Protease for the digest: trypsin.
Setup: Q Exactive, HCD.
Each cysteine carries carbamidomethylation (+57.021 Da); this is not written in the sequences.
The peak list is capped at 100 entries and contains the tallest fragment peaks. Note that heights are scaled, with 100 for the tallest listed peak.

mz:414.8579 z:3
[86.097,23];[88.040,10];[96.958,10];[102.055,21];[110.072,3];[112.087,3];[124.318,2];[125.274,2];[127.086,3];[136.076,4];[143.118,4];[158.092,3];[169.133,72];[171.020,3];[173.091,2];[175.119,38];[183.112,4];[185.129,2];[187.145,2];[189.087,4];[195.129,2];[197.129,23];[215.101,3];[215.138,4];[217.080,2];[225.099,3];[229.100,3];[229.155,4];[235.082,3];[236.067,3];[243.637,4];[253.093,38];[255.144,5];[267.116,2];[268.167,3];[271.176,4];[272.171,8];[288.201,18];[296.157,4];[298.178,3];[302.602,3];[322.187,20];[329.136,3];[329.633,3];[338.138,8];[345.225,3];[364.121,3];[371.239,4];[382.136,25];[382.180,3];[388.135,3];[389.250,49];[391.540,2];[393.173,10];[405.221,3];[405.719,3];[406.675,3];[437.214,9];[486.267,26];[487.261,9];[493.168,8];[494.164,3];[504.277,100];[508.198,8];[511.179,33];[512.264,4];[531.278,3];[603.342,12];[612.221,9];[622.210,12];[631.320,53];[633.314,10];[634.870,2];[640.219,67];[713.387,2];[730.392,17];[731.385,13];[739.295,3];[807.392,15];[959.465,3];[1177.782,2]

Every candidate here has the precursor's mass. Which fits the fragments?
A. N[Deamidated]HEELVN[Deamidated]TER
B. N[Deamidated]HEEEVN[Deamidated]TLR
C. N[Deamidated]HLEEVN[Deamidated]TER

Option B. The counts of b and y ions that match are 4 for A, 11 for B and 2 for C.

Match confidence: high, 99%
Peak labels: y1 +R (175.12), y2 +L (288.20), y3 +T (389.25), y3(2+) (195.13), y4 +N[Deamidated] (504.28), y5 +V (603.34), b2 +N[Deamidated]H (253.09), b3 +E (382.14), b4 +E (511.18), b5 +E (640.22), b6 +V (739.30), y1-NH3 (158.09), y2-NH3 (271.18), y3-H2O (371.24), y4-H2O (486.27), y4-H2O(2+) (243.64), b2-H2O (235.08), b2-NH3 (236.07), b3-H2O (364.12), b4-H2O (493.17), b5-H2O (622.21), a1 (88.04), a2 (225.10), a5 (612.22), internal-TL-CO (187.15), internal-N[Deamidated]T-CO (189.09), internal-TL-H2O (197.13), internal-VN[Deamidated] (215.10), internal-TL (215.14), internal-N[Deamidated]T (217.08), internal-EEE (388.14), immonium L/I (86.10), immonium E (102.06), immonium H (110.07), immonium R-NH3 (112.09)